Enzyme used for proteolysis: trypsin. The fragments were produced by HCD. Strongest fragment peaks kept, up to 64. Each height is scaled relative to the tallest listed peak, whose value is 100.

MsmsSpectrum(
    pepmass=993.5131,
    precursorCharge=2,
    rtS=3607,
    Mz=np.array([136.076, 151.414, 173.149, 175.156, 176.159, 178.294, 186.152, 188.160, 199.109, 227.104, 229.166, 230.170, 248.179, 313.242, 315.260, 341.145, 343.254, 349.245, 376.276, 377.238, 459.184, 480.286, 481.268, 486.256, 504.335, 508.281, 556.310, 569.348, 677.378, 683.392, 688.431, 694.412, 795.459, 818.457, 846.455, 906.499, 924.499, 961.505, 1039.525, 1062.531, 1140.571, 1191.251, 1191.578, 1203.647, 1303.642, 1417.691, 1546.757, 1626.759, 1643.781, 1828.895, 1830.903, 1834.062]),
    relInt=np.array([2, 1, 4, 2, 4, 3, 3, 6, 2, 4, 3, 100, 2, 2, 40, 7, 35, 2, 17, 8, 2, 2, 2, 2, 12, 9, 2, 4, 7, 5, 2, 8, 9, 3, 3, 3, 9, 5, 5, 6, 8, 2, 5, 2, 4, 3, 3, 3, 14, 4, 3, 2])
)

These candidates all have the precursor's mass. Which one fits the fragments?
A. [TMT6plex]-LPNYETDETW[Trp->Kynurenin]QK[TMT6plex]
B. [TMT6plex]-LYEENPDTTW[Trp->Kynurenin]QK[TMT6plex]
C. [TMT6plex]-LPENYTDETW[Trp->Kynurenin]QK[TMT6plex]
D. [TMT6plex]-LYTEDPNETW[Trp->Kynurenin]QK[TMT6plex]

[TMT6plex]-LPENYTDETW[Trp->Kynurenin]QK[TMT6plex], labeled C. Per candidate, the matched b and y ions number 12 for A, 7 for B, 16 for C and 9 for D.

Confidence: probable, 90%
Peak annotations: 136.076 = immonium Y | 199.109 = internal PE-CO | 227.104 = internal PE | 230.170 = whole tag | 315.260 = a_1 | 341.145 = internal PEN | 343.254 = b_1 | 376.276 = y_1 | 504.335 = y_2 | 569.348 = b_3 | 677.378 = y_3-NH3 | 683.392 = b_4 | 694.412 = y_3 | 795.459 = y_4 | 818.457 = a_5 | 846.455 = b_5 | 906.499 = y_5-H2O | 924.499 = y_5 | 1039.525 = y_6 | 1062.531 = b_7 | 1140.571 = y_7 | 1191.578 = b_8 | 1303.642 = y_8 | 1417.691 = y_9 | 1626.759 = y_11-NH3 | 1643.781 = y_11